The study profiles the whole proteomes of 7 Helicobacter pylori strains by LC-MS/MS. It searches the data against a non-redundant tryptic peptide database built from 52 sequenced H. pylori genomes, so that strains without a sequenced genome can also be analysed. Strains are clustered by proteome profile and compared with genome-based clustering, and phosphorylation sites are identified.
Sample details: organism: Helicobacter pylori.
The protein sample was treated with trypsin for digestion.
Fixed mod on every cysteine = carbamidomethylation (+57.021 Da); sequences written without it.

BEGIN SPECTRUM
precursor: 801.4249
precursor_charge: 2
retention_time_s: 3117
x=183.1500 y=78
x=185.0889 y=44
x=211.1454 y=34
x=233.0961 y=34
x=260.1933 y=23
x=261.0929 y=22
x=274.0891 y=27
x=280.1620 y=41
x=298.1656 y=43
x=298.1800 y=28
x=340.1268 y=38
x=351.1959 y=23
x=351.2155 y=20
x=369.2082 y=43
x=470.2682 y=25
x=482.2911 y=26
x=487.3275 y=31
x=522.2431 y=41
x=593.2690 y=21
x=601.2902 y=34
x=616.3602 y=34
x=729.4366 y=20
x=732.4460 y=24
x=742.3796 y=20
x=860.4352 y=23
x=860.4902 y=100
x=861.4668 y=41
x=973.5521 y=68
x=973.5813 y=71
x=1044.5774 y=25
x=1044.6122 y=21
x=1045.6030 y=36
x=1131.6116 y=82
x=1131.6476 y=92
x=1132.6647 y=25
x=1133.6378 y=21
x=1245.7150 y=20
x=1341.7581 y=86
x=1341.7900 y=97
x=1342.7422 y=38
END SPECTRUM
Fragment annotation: y_2 (260.1933) | y_4 (487.3275) | y_5 (616.3602) | y_6 (729.4366) | y_7 (860.4902) | y_8 (973.5813) | y_9 (1044.6122) | y_10 (1131.6476) | y_12 (1341.7900) | b_2 (261.0929) | b_7 (742.3796) | b_3-H2O (340.1268) | a_2 (233.0961)
Best candidate: EMPLSAIMLENLLK
Estimated confidence: 99%
Close rivals: none
PTMs: none | Mass error: -13.5 ppm | From protein: Flavin prenyltransferase UbiX (ubiX, O26011) | Position in protein: 124-137 | Organism: Helicobacter pylori